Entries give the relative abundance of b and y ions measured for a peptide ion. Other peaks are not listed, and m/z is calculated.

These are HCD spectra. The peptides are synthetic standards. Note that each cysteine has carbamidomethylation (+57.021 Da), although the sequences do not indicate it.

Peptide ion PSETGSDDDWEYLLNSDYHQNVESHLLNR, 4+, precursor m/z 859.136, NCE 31
- 175.119: 0.16 <y1>
- 185.092: 0.01 <b2>
- 289.162: 0.02 <y2>
- 314.135: 0.01 <b3>
- 326.698: 0.02 <y5++>
- 361.196: 0.02 <y9+++>
- 370.214: 0.09 <y6++>
- 402.246: 0.09 <y3>
- 415.182: 0.15 <b4>
- 472.204: 1.00 <b5>
- 484.270: 0.07 <y8++>
- 515.330: 0.04 <y4>
- 541.291: 0.04 <y9++>
- 542.266: 0.13 <y13+++>
- 609.291: 0.03 <y15+++>
- 674.263: 0.05 <b7>
- 739.035: 0.02 <y18+++>
- 739.421: 0.06 <y6>
- 755.381: 0.22 <y12++>
- 789.290: 0.06 <b8>
- 868.464: 0.15 <y7>
- 904.317: 0.09 <b9>
- 913.432: 0.47 <y15++>
- 969.974: 0.33 <y16++>
- 1026.516: 0.18 <y17++>
- 1081.575: 0.13 <y9>
- 1108.048: 0.12 <y18++>
- 1172.569: 0.02 <y19++>
- 1209.633: 0.04 <y10>
- 1219.439: 0.16 <b11>
- 1382.502: 0.10 <b12>
- 1516.645: 0.02 <b26++>

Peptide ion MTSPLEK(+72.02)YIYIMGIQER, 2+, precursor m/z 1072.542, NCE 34
- 175.119: 0.32 <y1>
- 233.095: 0.03 <b2>
- 304.162: 0.08 <y2>
- 417.180: 0.03 <b4>
- 432.220: 0.15 <y3>
- 602.326: 0.32 <y5>
- 733.366: 0.47 <y6>
- 846.450: 0.36 <y7>
- 859.423: 0.03 <b7>
- 1009.514: 1.00 <y8>
- 1122.598: 0.60 <y9>
- 1285.661: 0.82 <y10>
- 1485.777: 0.42 <y11>
- 1614.820: 0.31 <y12>
- 1727.904: 0.06 <y13>
- 1824.956: 0.11 <y14>

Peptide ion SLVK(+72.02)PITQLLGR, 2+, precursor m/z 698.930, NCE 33
- 175.119: 0.03 <y1>
- 201.123: 0.18 <b2>
- 232.140: 0.03 <y2>
- 300.192: 0.11 <b3>
- 345.224: 0.01 <y3>
- 449.279: 0.04 <y8++>
- 458.309: 0.02 <y4>
- 500.308: 0.03 <b4>
- 549.338: 0.06 <y9++>
- 586.367: 0.02 <y5>
- 687.415: 0.06 <y6>
- 800.499: 0.04 <y7>
- 897.552: 1.00 <y8>
- 1097.668: 0.15 <y9>
- 1196.736: 0.06 <y10>

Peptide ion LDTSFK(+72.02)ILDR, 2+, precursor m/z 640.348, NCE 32
- 175.119: 0.81 <y1>
- 229.118: 1.00 <b2>
- 290.146: 0.42 <y2>
- 330.166: 0.24 <b3>
- 358.719: 0.02 <y5++>
- 403.230: 0.46 <y3>
- 417.198: 0.05 <b4>
- 432.253: 0.18 <y6++>
- 475.769: 0.05 <y7++>
- 495.779: 0.02 <b8++>
- 516.314: 0.82 <y4>
- 564.266: 0.07 <b5>
- 716.430: 0.97 <y5>
- 764.383: 0.09 <b6>
- 863.499: 0.65 <y6>
- 877.467: 0.01 <b7>
- 950.531: 0.68 <y7>
- 1051.578: 0.77 <y8>
- 1105.578: 0.04 <b9>
- 1166.605: 0.51 <y9>

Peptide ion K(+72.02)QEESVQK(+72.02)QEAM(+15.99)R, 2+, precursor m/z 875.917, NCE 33
- 175.119: 0.51 <y1>
- 322.154: 0.11 <y2>
- 329.182: 1.00 <b2>
- 393.191: 0.20 <y3>
- 458.225: 0.52 <b3>
- 522.234: 0.18 <y4>
- 587.267: 0.15 <b4>
- 650.293: 0.28 <y5>
- 674.299: 0.05 <b5>
- 715.344: 0.04 <b11++>
- 773.368: 0.04 <b6>
- 850.409: 0.38 <y6>
- 901.426: 0.04 <b7>
- 978.467: 0.40 <y7>
- 1077.536: 0.15 <y8>
- 1164.568: 0.37 <y9>
- 1229.601: 0.42 <b9>
- 1293.610: 0.24 <y10>
- 1358.643: 0.71 <b10>
- 1422.653: 0.47 <y11>
- 1550.712: 0.06 <y12>

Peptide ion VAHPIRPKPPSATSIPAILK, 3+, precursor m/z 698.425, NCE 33
- 147.113: 0.38 <y1>
- 171.113: 0.07 <b2>
- 187.144: 0.06 <y3++>
- 260.197: 0.30 <y2>
- 308.172: 0.69 <b3>
- 373.281: 0.04 <y3>
- 498.809: 0.09 <b9++>
- 541.371: 0.36 <y5>
- 597.858: 0.21 <y12++>
- 720.410: 0.15 <b14++>
- 741.487: 0.04 <y7>
- 776.952: 0.31 <b15++>
- 842.535: 0.05 <y8>
- 860.996: 0.38 <b17++>
- 893.551: 1.00 <y17++>
- 899.557: 0.20 <b8>
- 913.572: 0.07 <y9>
- 917.539: 0.11 <b18++>
- 1000.604: 0.07 <y10>
- 1097.656: 0.09 <y11>
- 1194.709: 0.08 <y12>
- 1419.857: 0.05 <y14>

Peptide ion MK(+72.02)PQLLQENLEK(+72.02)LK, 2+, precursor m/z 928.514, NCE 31
- 147.113: 0.18 <y1>
- 260.197: 0.22 <y2>
- 332.164: 0.43 <b2>
- 429.217: 0.15 <b3>
- 460.313: 0.16 <y3>
- 589.356: 0.18 <y4>
- 670.359: 0.08 <b5>
- 702.440: 0.08 <y5>
- 762.935: 1.00 <y12++>
- 798.919: 0.04 <b12++>
- 816.483: 0.08 <y6>
- 911.502: 0.01 <b7>
- 945.525: 0.26 <y7>
- 1040.544: 0.11 <b8>
- 1073.584: 0.31 <y8>
- 1154.587: 0.03 <b9>
- 1186.668: 0.20 <y9>
- 1299.752: 0.38 <y10>
- 1427.810: 0.02 <y11>
- 1524.863: 0.63 <y12>

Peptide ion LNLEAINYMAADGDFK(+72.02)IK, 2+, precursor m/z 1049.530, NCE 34
- 147.113: 0.43 <y1>
- 228.134: 1.00 <b2>
- 260.197: 0.25 <y2>
- 341.218: 0.28 <b3>
- 460.313: 0.23 <y3>
- 541.298: 0.38 <b5>
- 607.381: 0.30 <y4>
- 779.430: 0.46 <y6>
- 894.457: 0.31 <y7>
- 965.494: 0.45 <y8>
- 1036.531: 0.49 <y9>
- 1167.571: 0.50 <y10>
- 1330.635: 0.39 <y11>
- 1444.678: 0.33 <y12>
- 1557.762: 0.31 <y13>

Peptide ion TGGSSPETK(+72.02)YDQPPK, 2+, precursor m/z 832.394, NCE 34
- 147.113: 0.11 <y1>
- 159.076: 0.83 <b2>
- 216.098: 0.60 <b3>
- 244.166: 0.22 <y2>
- 303.130: 1.00 <b4>
- 341.218: 0.09 <y3>
- 584.304: 0.17 <y5>
- 1505.712: 0.14 <y13>

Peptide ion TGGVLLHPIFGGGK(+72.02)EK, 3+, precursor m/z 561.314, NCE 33
- 147.113: 0.55 <y1>
- 159.076: 0.29 <b2>
- 216.098: 0.22 <b3>
- 315.166: 0.11 <b4>
- 502.774: 0.09 <y9++>
- 571.304: 0.18 <y10++>
- 590.314: 0.08 <y5>
- 647.336: 0.18 <y6>
- 684.388: 0.12 <y12++>
- 733.922: 0.06 <y13++>
- 762.433: 0.12 <y14++>
- 790.943: 0.17 <y15++>
- 794.404: 0.37 <y7>
- 1004.541: 1.00 <y9>
- 1141.600: 0.17 <y10>